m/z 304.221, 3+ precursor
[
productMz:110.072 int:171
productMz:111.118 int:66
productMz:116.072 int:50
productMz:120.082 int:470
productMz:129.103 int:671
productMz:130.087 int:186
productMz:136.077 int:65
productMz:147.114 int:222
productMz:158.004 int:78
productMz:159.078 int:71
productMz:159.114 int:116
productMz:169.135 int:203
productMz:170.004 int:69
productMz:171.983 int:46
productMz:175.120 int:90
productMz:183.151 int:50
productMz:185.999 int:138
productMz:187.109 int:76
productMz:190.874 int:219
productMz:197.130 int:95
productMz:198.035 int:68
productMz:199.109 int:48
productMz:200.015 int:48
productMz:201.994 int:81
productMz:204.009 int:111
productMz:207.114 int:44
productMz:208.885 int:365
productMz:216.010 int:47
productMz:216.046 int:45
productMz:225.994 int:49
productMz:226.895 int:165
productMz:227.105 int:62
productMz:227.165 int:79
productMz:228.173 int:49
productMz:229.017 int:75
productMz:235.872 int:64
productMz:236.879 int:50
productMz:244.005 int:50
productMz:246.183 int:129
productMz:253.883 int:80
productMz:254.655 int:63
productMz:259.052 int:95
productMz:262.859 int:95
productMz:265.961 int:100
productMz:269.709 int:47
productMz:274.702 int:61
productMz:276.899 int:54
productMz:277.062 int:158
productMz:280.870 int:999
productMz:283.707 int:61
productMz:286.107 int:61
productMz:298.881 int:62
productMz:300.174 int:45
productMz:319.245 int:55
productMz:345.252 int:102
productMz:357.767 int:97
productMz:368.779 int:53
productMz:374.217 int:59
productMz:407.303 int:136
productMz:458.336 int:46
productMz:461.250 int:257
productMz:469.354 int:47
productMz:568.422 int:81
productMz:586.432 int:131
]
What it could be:
1. PVKKLVVK (confident)
Monoisotopic mass: 909.6375 Da
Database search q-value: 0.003
Protein match: Large ribosomal subunit protein eL22 (RPL22, P35268)
Protein positions: 3-10
Ion assignments:
y1-H2O 129.103
y1-NH3 130.087
y1 147.114
a2 169.135
b2 197.130
b4²⁺ 227.165
y2-H2O 228.173
y2 246.183
b5-H2O²⁺ 274.702
b5²⁺ 283.707
y3 345.252
y6²⁺ 357.767
y7²⁺ 407.303
y4 458.336
y5 586.432

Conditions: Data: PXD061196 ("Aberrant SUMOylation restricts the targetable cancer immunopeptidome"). The biological source of the sample is Homo sapiens. Conditions of this sample: strain: Karpas-1106P; material: cells (cell line); health: primary mediastinal large B-cell lymphoma; extract: HLA class-I bound peptides (W6/32 immunopurification). The peptides under study were measured in the absence of a protease digestion step. Instrument: Q Exactive, HCD.